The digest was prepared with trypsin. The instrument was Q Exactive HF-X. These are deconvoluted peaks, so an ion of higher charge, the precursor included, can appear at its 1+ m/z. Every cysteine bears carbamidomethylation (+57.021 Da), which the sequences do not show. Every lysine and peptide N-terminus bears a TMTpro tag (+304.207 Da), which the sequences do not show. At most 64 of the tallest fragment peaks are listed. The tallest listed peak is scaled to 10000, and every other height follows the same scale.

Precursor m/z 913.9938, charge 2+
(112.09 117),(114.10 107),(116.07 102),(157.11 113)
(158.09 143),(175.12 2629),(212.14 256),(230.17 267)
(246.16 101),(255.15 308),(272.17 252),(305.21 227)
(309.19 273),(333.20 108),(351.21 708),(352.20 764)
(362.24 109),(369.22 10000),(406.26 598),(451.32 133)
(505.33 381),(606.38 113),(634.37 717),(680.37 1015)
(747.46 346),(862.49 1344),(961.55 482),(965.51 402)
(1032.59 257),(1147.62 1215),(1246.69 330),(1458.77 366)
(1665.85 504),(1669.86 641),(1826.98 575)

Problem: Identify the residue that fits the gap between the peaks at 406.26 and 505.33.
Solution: Observed difference: 99.07. Matching residue: valine (V). Residue mass: 99.07.

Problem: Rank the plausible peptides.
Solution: TVELDVADVPDPPR
Estimated confidence: 99%

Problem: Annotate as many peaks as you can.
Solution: 369.22 is y3, 175.12 is y1, 862.49 is b5, 1147.62 is b8, 680.37 is y6, 352.20 is y3-NH3, 634.37 is b3, 351.21 is y3-H2O, 406.26 is b1, 1826.98 is parent, 961.55 is b6, 965.51 is y9, 505.33 is b2, 1458.77 is b11, 747.46 is b4, 1246.69 is b9, 255.15 is y2-NH3, 1032.59 is b7, 272.17 is y2, 305.21 is whole tag, 158.09 is y1-NH3, 112.09 is imm. R-NH3, 157.11 is y1-H2O, 606.38 is a3